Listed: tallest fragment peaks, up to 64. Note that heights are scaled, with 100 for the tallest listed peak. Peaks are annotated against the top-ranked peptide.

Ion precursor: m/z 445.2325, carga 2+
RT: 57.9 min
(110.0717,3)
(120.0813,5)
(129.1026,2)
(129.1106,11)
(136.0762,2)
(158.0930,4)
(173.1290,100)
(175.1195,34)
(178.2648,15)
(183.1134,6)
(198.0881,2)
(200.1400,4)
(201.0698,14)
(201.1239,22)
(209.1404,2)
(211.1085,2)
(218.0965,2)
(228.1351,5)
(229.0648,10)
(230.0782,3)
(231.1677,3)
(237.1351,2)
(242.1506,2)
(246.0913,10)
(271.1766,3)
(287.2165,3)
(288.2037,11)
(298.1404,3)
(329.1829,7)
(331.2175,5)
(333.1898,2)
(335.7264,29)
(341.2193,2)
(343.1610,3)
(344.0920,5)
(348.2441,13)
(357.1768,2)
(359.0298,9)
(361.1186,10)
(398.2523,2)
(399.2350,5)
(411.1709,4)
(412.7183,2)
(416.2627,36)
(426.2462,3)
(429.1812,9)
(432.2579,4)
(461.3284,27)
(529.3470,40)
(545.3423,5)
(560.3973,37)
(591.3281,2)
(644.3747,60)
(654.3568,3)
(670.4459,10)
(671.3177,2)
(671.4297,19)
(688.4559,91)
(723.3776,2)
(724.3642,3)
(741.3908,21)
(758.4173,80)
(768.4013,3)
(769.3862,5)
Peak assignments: 758.4173 = y6, 644.3747 = y5, 529.3470 = y4, 416.2627 = y3, 175.1195 = y1, 741.3908 = y6-NH3, 288.2037 = y2, 361.1186 = b3, 229.0648 = b2-NH3, 246.0913 = b2, 344.0920 = b3-NH3, 399.2350 = y3-NH3, 158.0930 = y1-NH3, 271.1766 = y2-NH3, 343.1610 = internal NDI, 357.1768 = internal DIQ, 398.2523 = y3-H2O, 218.0965 = a2
Call: MNDIQLR, probability 99%
Elemental formula: C36H64N12O12S
Theoretical neutral mass: 888.4487 Da
Precursor error: +1.9 ppm
Protein match: Hypothetical conserved protein (RHE_PD00022, Q8KKV1)
Species: Rhizobium etli
Neutral mass: 888.450 Da

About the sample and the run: The sample was prepared from Rhizobium etli CFN 42. Sample details: strain: CFN42; material: free-living cells; setting: free-living culture; time: 6 h growth; medium: minimal medium with ammonium chloride and succinate. Peptides were generated by digestion with trypsin. Which instrument and fragmentation? LTQ and HCD.